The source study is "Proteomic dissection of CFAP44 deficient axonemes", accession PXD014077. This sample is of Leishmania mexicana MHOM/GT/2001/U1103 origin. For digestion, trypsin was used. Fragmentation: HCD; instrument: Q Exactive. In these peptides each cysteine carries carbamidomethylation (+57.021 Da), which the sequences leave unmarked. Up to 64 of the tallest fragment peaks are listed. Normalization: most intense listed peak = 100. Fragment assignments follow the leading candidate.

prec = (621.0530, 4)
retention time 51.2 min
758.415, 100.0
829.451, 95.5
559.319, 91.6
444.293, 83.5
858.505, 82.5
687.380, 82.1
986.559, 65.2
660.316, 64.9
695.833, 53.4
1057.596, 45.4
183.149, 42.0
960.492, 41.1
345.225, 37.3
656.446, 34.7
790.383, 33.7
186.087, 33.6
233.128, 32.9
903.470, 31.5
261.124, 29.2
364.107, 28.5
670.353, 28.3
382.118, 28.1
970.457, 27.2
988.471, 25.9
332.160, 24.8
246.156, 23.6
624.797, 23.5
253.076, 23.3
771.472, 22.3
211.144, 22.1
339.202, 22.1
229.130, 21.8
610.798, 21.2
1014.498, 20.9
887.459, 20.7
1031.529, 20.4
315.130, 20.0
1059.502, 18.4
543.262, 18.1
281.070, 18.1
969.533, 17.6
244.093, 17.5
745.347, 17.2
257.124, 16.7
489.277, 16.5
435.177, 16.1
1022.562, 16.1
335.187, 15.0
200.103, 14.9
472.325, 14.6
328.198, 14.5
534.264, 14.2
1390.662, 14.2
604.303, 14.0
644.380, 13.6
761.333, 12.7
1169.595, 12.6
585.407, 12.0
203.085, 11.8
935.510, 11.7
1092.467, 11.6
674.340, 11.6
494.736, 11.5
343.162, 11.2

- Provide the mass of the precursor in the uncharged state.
  The expression (m/z − 1.00728) × 4 evaluates to 2480.183 Da.

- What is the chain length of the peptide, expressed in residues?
  Residue count: 23.

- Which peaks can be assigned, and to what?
  246.156 -> y2 | 345.225 -> y3 | 444.293 -> y4 | 559.319 -> y5 | 687.380 -> y6 | 758.415 -> y7 | 829.451 -> y8 | 960.492 -> y9 | 988.471 -> b9 | 494.736 -> b9 2+ | 543.262 -> b10 2+ | 624.797 -> b11 2+ | 660.316 -> b12 2+ | 1390.662 -> b13 | 695.833 -> b13 2+ | 328.198 -> y3-NH3 | 670.353 -> y6-NH3 | 335.187 -> y6-H2O 2+ | 211.144 -> b2-NH3 | 970.457 -> b9-H2O | 534.264 -> b10-H2O 2+ | 200.103 -> internal AQ | 203.085 -> internal AM | 233.128 -> internal PY-CO | 244.093 -> internal QD | 261.124 -> internal PY | 315.130 -> internal AQD | 332.160 -> internal PYA | 343.162 -> internal QDV

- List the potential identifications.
  1. VKADRDESSPYAAMMAAQDVVAR: firm, 99%

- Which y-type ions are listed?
  y2, y3, y4, y5, y6, y7, y8 and y9.